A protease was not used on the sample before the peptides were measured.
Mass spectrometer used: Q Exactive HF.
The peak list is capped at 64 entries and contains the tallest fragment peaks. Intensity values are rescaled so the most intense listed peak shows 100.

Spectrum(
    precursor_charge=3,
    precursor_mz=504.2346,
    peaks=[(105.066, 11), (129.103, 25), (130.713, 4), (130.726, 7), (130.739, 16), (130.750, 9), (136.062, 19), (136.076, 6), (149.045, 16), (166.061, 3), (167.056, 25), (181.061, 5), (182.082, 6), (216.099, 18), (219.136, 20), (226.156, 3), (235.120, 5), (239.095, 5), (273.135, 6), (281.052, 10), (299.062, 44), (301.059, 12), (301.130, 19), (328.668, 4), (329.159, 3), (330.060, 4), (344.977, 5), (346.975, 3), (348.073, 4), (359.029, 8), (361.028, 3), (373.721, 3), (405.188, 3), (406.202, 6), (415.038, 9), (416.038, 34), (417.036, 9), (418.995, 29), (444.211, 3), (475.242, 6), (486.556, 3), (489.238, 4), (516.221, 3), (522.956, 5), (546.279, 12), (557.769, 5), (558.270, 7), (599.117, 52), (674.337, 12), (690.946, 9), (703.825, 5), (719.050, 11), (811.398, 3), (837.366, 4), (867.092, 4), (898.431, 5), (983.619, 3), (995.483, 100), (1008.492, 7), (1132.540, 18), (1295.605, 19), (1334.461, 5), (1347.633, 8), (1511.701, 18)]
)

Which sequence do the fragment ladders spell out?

Given a precursor m/z of 504.2346 and a charge of 3+, the neutral mass equals 1509.682 Da.

The y series goes from the C-terminus, and its starting value is water plus a proton (19.018):
y1 182.082: +163.064 = Y
y3 475.242: +293.160 = a gap that fits H + R (order open)
y4 546.279: +71.037 = A
y5 674.337: +128.058 = Q
y6 811.398: +137.061 = H
y7 898.431: +87.033 = S
y8 995.483: +97.052 = P
y9 1132.540: +137.057 = H
y10 1295.605: +163.065 = Y
MH+ minus the last y ion: 215.08 = a gap that fits N + T, or Q + S (order open)

Take a proton (1.007) as the start and read the b series from the N-terminus:
b2 216.099: +215.092 = a gap that fits N + T, or Q + S (order open)
b4 516.221: +300.122 = a gap that fits H + Y, or N + W (order open)
b ion 837.366: +321.145 = a gap, not read here

What the steps support is {215.092}YHPSHQA{293.160}Y; they leave the rest open.

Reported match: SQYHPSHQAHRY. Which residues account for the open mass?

- SQ: calculated 215.091, observed 215.092
- HR: calculated 293.160, observed 293.160
Total: 1509.686 Da calculated, 1509.682 Da from the precursor.

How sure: 0.99
Identified fragments: 136.076 -> imm. Y, 182.082 -> y1, 216.099 -> b2, 329.159 -> y5-NH3++, 406.202 -> y6++, 475.242 -> y3, 489.238 -> y8-H2O++, 516.221 -> b4, 546.279 -> y4, 557.769 -> y9-H2O++, 674.337 -> y5, 703.825 -> y11-NH3++, 811.398 -> y6, 837.366 -> b7, 898.431 -> y7, 995.483 -> y8, 1132.540 -> y9, 1295.605 -> y10